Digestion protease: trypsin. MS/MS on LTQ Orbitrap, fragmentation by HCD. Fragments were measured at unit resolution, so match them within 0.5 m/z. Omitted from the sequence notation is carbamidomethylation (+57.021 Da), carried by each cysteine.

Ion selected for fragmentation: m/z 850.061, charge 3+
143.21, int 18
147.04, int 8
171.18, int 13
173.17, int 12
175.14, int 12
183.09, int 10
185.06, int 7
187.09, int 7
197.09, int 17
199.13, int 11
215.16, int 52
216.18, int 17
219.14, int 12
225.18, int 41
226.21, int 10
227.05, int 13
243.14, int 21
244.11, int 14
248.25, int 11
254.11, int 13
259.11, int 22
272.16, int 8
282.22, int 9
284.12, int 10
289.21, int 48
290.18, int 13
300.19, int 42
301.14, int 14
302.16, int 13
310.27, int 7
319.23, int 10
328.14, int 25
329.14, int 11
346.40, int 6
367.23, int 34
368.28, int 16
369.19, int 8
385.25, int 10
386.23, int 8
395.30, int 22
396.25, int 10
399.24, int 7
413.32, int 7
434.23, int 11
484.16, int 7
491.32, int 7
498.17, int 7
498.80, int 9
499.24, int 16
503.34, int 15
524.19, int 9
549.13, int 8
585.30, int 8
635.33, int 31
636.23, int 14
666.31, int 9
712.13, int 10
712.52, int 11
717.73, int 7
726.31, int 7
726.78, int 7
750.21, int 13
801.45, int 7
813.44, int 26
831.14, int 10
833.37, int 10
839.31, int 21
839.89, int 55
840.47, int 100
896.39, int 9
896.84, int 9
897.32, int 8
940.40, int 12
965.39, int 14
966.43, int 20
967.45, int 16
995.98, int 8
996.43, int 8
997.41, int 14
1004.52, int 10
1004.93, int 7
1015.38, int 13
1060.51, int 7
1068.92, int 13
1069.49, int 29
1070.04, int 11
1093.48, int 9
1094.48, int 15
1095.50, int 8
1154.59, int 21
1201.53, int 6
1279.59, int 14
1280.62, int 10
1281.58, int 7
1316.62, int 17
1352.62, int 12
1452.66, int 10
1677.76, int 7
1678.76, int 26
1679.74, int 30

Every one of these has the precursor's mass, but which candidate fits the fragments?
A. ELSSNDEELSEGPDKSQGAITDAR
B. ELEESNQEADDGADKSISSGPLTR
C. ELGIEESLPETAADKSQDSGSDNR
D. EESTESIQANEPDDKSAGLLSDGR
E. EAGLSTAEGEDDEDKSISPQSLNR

C fits best.

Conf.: 99%
Assignments: a2 215.16, y2 289.21, b3 300.19, b2-H2O 225.18, y6 635.33, b4-H2O 395.30, y16²⁺ 839.31, b2 243.14, y9 965.39, y6 iso1 636.23, y12 1279.59, y20²⁺ 1068.92, y7 750.21, y1 175.14, y12 iso1 1280.62, a4 385.25, b3-H2O 282.22, y10 1093.48, y17²⁺ 896.39, y4 491.32, y14²⁺ 726.78, b4 413.32, y16 1677.76